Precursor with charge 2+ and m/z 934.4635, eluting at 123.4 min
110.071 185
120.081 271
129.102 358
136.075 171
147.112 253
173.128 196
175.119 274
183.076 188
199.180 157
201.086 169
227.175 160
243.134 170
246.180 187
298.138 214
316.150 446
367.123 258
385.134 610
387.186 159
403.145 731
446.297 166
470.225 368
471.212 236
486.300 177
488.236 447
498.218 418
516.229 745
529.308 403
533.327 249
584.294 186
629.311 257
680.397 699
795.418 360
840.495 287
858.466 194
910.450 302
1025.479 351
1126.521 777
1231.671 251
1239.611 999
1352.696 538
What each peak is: 120.081: imm(F) | 129.102: y1-H2O | 147.112: y1 | 183.076: b2-H2O | 199.180: internal-II-CO | 201.086: b2 | 227.175: internal-II | 246.180: y2 | 298.138: internal-SDI-H2O | 316.150: internal-SDI | 385.134: b4-H2O | 387.186: internal-ASDI | 403.145: b4 | 446.297: y4 | 488.236: a5 | 498.218: b5-H2O | 516.229: b5 | 533.327: y5 | 629.311: b6 | 680.397: y6 | 795.418: y7 | 910.450: y8 | 1025.479: y9 | 1126.521: y10 | 1239.611: y11 | 1352.696: y12
Best hit: EASDIILTDDN(+0.98)FSSIVK, 99%
Explained intensity: 75%
Bonds covered: 13 of 16
Order not shown by the fragments: E1-A2, S3-D4, S14-I15

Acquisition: The study's record names Mus musculus and Rattus norvegicus. Recorded for this sample: material: brain membrane fraction; treatment: none (input membranes); method: Q Exactive HF-X, HCD top25. The proteins were cleaved with trypsin. Ion dissociation was performed by HCD.